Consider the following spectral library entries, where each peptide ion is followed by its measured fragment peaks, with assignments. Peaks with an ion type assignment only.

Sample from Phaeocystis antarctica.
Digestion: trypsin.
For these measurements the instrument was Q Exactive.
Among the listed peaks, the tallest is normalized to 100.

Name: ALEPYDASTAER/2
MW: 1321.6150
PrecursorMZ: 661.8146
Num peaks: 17
102.0549 11 immonium E
136.0753 51 immonium Y
157.1331 100 a2
175.1185 16 y1
185.1279 73 b2
233.1270 34 int. PY-CO
261.1222 8 int. PY
279.0961 4 int. YD
376.1479 16 int. PYD
476.2400 7 y4
505.2304 30 y9^2
563.2772 26 y5
634.3134 42 y6
749.3375 46 y7
912.4062 28 y8
1009.4545 83 y9
1138.4873 8 y10
Confidence: secure

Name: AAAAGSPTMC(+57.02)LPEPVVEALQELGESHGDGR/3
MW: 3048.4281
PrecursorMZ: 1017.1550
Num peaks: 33
214.1182 54 b3
227.1018 13 int. PE
232.1403 60 y2
257.1601 9 a4
271.1416 10 int. AAAG
285.1553 13 b4
296.1952 10 int. PVV
313.1511 15 int. AGSP
399.1668 14 y8-NH3^2
404.1889 15 y4
411.1933 14 b6-H2O
423.2213 12 int. PEPV
429.2069 17 b6
490.1798 42 int. PTMC(+57.02)
496.2772 12 int. PVVEA
603.2610 15 int. PTMC(+57.02)L
628.2800 45 y6
814.3405 75 y8
896.9380 21 y17^2
927.4253 53 y9
1009.9943 72 y19^2
1010.4877 100 y19^2 iso1
1056.4755 44 y10
1066.5172 14 y20^2
1146.5421 15 y21^2
1184.5348 43 y11
1311.1111 21 y24^2
1311.6201 62 y24^2 iso1
1368.6516 19 y13
1497.6907 40 y14
1596.7549 36 y15
1792.8618 58 y17
2018.9860 65 y19
Confidence: secure

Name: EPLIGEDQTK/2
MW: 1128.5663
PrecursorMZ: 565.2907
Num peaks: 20
84.0448 3 immonium E-H2O
84.0811 7 immonium K-NH3
86.0968 100 immonium L/I
88.0397 2 immonium D
101.0709 2 immonium Q
102.0552 2 a1
129.1020 10 y1-H2O
130.0860 2 y1-NH3
147.1124 5 y1
159.0758 2 int. GE-CO
171.1128 1 int. IG
187.0703 2 int. GE
199.1079 2 a2
209.0913 4 b2-H2O
244.0913 2 int. DQ
248.1597 2 y2
358.2106 1 y3-H2O
359.1910 2 y3-NH3
491.2466 2 y4
677.3081 14 y6
Confidence: secure

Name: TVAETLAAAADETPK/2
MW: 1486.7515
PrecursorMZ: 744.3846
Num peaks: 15
129.1019 34 y1-H2O
130.0862 16 y1-NH3
147.1123 18 y1
173.1280 100 a2
201.1226 77 b2
244.1647 42 y2
254.1489 15 b3-H2O
272.1599 25 b3
302.1321 12 int. AET
345.2111 15 y3
731.3459 14 y7
802.3893 20 y8
873.4312 32 y9
986.5006 22 y10
1087.5470 14 y11
Confidence: secure